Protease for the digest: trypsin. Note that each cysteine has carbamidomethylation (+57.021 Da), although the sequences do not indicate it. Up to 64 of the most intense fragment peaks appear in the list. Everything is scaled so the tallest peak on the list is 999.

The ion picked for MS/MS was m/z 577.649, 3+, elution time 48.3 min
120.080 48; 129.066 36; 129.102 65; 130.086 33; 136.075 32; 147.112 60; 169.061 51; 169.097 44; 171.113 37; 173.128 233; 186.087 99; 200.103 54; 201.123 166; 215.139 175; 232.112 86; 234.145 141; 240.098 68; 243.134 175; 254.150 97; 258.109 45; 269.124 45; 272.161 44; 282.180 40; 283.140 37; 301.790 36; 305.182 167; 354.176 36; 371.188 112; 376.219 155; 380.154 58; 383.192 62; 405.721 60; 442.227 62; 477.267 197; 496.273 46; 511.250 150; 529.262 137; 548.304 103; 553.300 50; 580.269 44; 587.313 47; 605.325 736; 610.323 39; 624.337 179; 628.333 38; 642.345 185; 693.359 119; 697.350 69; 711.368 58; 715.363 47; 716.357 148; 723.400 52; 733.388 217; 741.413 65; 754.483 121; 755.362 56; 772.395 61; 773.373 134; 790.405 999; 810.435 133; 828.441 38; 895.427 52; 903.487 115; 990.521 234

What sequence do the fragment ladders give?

The precursor has m/z 577.649 and charge 3+, which gives a neutral mass of 1729.925 Da.

With water plus a proton (19.018) as the starting point, the y ladder from the C-terminus reads:
y1 147.112: +128.094 = K
y2 234.145: +87.033 = S
y3 305.182: +71.037 = A
y4 376.219: +71.037 = A
y5 477.267: +101.048 = T
y6 548.304: +71.037 = A
y7 605.325: +57.021 = G
y8 733.388: +128.063 = Q
y9 790.405: +57.017 = G
y10 903.487: +113.082 = L/I
y11 990.521: +87.034 = S
From: last y ion; to: whole peptide (MH+); difference: 740.41 = an unread stretch

b-ion series, N-terminus onward, starting at 1.007 (a proton):
b2 243.134: +242.127 = possibly E + L/I, or K + N
b3 371.188: +128.054 = Q
b4 442.227: +71.039 = A
b5 529.262: +87.035 = S
b6 642.345: +113.083 = L/I
b7 741.413: +99.068 = V
b8 828.441: +87.028 = S

Reading, N- to C-terminus: [gap 242.127]QASLVSLGQGATAASK (unresolved stretches are given as masses). L is written for L/I.

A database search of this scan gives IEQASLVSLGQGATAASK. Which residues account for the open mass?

IE weighs 242.127, for the gap of 242.127.
Total: 1729.921 Da calculated, 1729.925 Da from the precursor.

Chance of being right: 99%
Ion assignments:
- y9+, 790.405
- y7+, 605.325
- y11+, 990.521
- int(SL-CO), 173.128
- y8+, 733.388
- y5+, 477.267
- b6+, 642.345
- b6-H2O+, 624.337
- a2+, 215.139
- b2+, 243.134
- y3+, 305.182
- int(SL), 201.123
- y4+, 376.219
- b5-H2O+, 511.250
- y8-NH3+, 716.357
- y2+, 234.145
- b5+, 529.262
- y9-NH3+, 773.373
- b8-H2O+, 810.435
- y10+, 903.487
- b3+, 371.188
- y6+, 548.304
- int(GQ), 186.087
- int(ASL-H2O), 254.150
- int(EQ-H2O), 240.098
- b7+, 741.413
- y1-H2O+, 129.102
- b4+, 442.227
- y9-H2O+, 772.395
- y1+, 147.112
- int(QA), 200.103
- b7-H2O+, 723.400
- y7-H2O+, 587.313
- int(EQ), 258.109
- int(ASL), 272.161
- b8+, 828.441
- int(LG), 171.113
- int(GA), 129.066
- y1-NH3+, 130.086